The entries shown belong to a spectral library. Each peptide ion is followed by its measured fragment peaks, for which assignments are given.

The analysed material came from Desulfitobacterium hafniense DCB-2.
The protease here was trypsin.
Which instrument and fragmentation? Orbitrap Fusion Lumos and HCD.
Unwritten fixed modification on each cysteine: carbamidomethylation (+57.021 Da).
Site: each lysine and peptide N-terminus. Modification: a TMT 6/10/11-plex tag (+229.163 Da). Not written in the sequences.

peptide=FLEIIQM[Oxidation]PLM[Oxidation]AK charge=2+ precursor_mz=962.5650
[178.254 9]
[230.172 49] (cleaved tag)
[243.136 4] (int(LE))
[349.247 17] (a1)
[376.279 22] (y1)
[377.242 37] (b1)
[447.317 19] (y2)
[462.332 8] (a2)
[490.327 26] (b2)
[530.355 20] (y3-CH4SO)
[591.376 14] (a3)
[619.371 100] (b3)
[704.460 16] (a4)
[732.456 67] (b4)
[738.478 11]
[740.493 53] (y5-CH4SO)
[804.492 11] (y5)
[817.545 12] (a5)
[823.531 28]
[845.540 46] (b5)
[862.567 8]
[863.526 5]
[887.529 8] (y6-CH4SO)
[898.565 45]
[923.053 4]
[930.563 8] (precursor-CH4SO++)
[934.564 10]
[945.604 9] (a6)
[951.590 17]
[973.600 42] (b6)
[1015.588 6] (y7-CH4SO)
[1056.637 21] (b7-CH4SO)
[1064.675 18]
[1120.635 6] (b7)
[1128.672 5] (y8-CH4SO)
[1177.759 9]
[1306.802 7]
[1419.885 6]
[1637.993 5]
[1638.992 7]
How sure: 0.99

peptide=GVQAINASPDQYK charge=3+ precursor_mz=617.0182
[157.135 3]
[158.094 3] (int(NA-CO))
[185.094 7] (int(SP))
[186.090 6] (int(NA))
[213.090 12] (int(PD))
[228.137 6] (int(VQ))
[230.117 4]
[230.173 18] (cleaved tag)
[247.111 3]
[257.666 8]
[287.195 5] (b1)
[293.186 7]
[299.175 3] (int(VQA))
[325.202 3]
[341.150 10] (int(PDQ))
[349.728 3]
[358.270 8] (a2)
[376.281 37] (y1)
[386.266 19] (b2)
[403.292 6]
[440.248 5] (y5++)
[442.270 12]
[486.331 6] (a3)
[514.326 56] (b3)
[539.347 31] (y2)
[557.369 16] (a4)
[568.337 3] (b4-NH3)
[584.361 3]
[585.364 100] (b4)
[650.380 15] (y3-NH3)
[667.407 22] (y3)
[670.454 7] (a5)
[698.449 28] (b5)
[782.435 18] (y4)
[812.494 21] (b6)
[879.489 28] (y5)
[883.532 8] (b7)
[942.569 3] (a8)
[966.522 4] (y6)
[970.565 5] (b8)
How sure: 0.99

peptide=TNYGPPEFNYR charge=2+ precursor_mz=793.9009
[120.082 22] (F immonium)
[136.077 29] (Y immonium)
[158.094 13] (y1-NH3)
[173.151 12]
[175.120 45] (y1)
[176.161 10]
[178.253 21]
[186.154 8]
[188.161 13]
[227.104 10] (int(PE))
[230.172 100] (cleaved tag)
[303.226 22] (a1)
[321.158 10] (y2-NH3)
[324.158 21] (int(PPE))
[331.221 24] (b1)
[333.179 9]
[338.185 10] (y2)
[376.279 11]
[435.202 9] (y3-NH3)
[445.265 37] (b2)
[471.228 10] (int(PPEF))
[580.334 29] (a3)
[599.299 24] (y4)
[608.329 21] (b3)
[665.352 64] (b4)
[730.471 19]
[825.395 9] (y6)
[862.418 9]
[905.424 14] (y7-NH3)
[922.449 21] (y7)
[960.506 10] (a7)
[979.471 35] (y8)
[988.503 20] (b7)
[1142.534 14] (y9)
[1256.577 13] (y10)
[1357.626 13]
[1428.665 15]
[1429.663 25]
[1431.674 16]
[1432.674 21]
How sure: 0.99